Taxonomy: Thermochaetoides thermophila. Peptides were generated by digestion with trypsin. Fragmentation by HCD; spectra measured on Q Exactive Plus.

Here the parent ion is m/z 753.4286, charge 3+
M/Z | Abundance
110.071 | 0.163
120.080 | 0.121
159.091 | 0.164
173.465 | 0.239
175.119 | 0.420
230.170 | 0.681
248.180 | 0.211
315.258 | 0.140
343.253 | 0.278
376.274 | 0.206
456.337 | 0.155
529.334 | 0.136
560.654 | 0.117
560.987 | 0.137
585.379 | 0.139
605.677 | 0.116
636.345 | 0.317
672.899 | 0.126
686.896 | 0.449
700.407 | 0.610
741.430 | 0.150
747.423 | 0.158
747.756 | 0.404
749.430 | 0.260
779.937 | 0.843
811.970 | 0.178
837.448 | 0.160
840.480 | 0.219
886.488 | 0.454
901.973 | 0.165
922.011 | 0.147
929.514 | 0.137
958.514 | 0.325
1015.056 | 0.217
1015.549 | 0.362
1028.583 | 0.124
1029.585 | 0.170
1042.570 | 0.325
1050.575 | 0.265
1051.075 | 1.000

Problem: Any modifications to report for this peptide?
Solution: Yes. Modification(s): a TMT 6/10/11-plex tag on the N-terminus and a TMT 6/10/11-plex tag on K5.

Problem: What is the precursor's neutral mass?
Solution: That works out to 2257.264 Da: (m/z − 1.00728) × 3.

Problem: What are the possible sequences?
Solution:
- (+229.16)-LLEDK(+229.16)WEHLGYLQR | very high, 99%

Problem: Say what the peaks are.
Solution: 779.937 y10²⁺, 230.170 cleaved tag, 700.407 b4, 886.488 y7, 686.896 b7²⁺, 175.119 y1, 747.756 prec-NH3³⁺, 958.514 y13²⁺, 636.345 y5, 343.253 b1, 749.430 y6, 840.480 b10²⁺, 811.970 b9²⁺, 901.973 y12²⁺, 159.091 imm(W), 110.071 imm(H), 837.448 y11²⁺, 747.423 prec-H2O³⁺, 456.337 b2, 922.011 b11²⁺, 315.258 a1, 585.379 b3, 529.334 b5²⁺

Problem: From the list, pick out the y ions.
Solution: y1, y5, y6, y7, y10, y11, y12 and y13.

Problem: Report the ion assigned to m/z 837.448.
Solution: m/z 837.448 represents y11²⁺, namely the last 11 residues (DKWEHLGYLQR), charge 2+.